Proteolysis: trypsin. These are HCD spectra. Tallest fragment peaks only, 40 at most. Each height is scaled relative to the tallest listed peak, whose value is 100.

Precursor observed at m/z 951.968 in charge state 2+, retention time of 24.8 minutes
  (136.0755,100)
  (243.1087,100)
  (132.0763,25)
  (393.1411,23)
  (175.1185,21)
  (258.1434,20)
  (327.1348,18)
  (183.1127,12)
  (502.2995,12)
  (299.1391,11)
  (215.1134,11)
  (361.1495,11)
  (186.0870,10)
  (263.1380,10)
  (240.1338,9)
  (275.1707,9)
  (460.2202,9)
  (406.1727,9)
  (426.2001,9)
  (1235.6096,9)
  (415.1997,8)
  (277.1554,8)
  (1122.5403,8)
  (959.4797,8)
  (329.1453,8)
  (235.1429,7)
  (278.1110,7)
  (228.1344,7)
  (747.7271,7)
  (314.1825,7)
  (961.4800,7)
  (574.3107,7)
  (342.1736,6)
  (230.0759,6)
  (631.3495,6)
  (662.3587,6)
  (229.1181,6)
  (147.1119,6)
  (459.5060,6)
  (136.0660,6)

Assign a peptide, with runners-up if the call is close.
- GGQVYYLYNDVENIQK (99%)

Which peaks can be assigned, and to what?
imm. Y 136.0755
y(1) 147.1119
GQ internal 186.0870
a(3) 215.1134
QV internal 228.1344
VE internal 229.1181
ND internal 230.0759
VY-CO internal 235.1429
b(3) 243.1087
y(2)-NH3 258.1434
VY internal 263.1380
y(2) 275.1707
YL internal 277.1554
YN internal 278.1110
YY-CO internal 299.1391
a(4) 314.1825
YY internal 327.1348
NDV internal 329.1453
b(4) 342.1736
YND internal 393.1411
VYY internal 426.2001
y(4) 502.2995
y(5) 631.3495
y(8) 959.4797
y(9) 1122.5403
y(10) 1235.6096

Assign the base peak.
m/z 136.0755 corresponds to imm. Y, i.e. the immonium ion of tyrosine.